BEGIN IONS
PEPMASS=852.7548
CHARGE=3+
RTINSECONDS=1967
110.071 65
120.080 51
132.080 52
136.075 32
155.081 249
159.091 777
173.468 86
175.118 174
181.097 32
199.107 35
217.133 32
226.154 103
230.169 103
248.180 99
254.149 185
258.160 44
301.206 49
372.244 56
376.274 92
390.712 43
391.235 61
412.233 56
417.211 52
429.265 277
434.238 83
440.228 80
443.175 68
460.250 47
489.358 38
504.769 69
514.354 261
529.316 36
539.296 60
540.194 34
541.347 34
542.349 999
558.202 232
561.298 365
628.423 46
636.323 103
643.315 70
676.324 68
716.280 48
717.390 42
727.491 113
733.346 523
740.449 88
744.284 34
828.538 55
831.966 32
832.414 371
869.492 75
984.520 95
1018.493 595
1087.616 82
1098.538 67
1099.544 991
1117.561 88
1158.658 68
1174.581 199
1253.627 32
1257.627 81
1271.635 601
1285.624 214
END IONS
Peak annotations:
* 175.12 = y1 +R
* 460.25 = y4 +GLD
* 561.30 = y5 +T
* 676.32 = y6 +D
* 733.35 = y7 +G
* 832.41 = y8 +V
* 1018.49 = y9 +W
* 1117.56 = y10 +V
* 1174.58 = y11 +G
* 1271.64 = y12 +P
* 636.32 = y12++
* 301.21 = b1 +[TMT6plex]-A
* 372.24 = b2 +A
* 429.27 = b3 +G
* 542.35 = b4 +I
* 740.45 = b6 +PT
* 869.49 = b7 +E
* 984.52 = b8 +D
* 1099.54 = b9 +D
* 1285.62 = b10 +W
* 1253.63 = y12-H2O
* 514.35 = a4
* 1257.63 = a10
* 155.08 = internal PG
* 181.10 = internal PT-H2O
* 199.11 = internal PT
* 254.15 = internal PGV
* 440.23 = internal WPGV
* 443.18 = internal PTED
* 539.30 = internal PGVWV
* 558.20 = internal PTEDD
* 744.28 = internal PTEDDW
* 159.09 = imm. W
* 230.17 = whole tag
Top candidate: [TMT6plex]-AAGIPTEDDWPGVWVGDTGLDR [0.99]
Mods: a TMT 6/10/11-plex tag on the N-terminus | Chemical formula: C111[13C]4H171N28[15N]O37 | Share of listed intensity explained: 82% | Backbone bonds with an ion: 18 of 21 | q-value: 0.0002 | Protein: Amine oxidase domain-containing protein (CTHT_0057670, G0SCL6) | Precursor neutral mass: 2555.243 Da | Stretches of unproven order: P5-T6, G19-D21

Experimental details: Species of origin: Thermochaetoides thermophila. Peptides were generated by digestion with trypsin. The fragmentation method was HCD, and the measurements were made on Q Exactive Plus.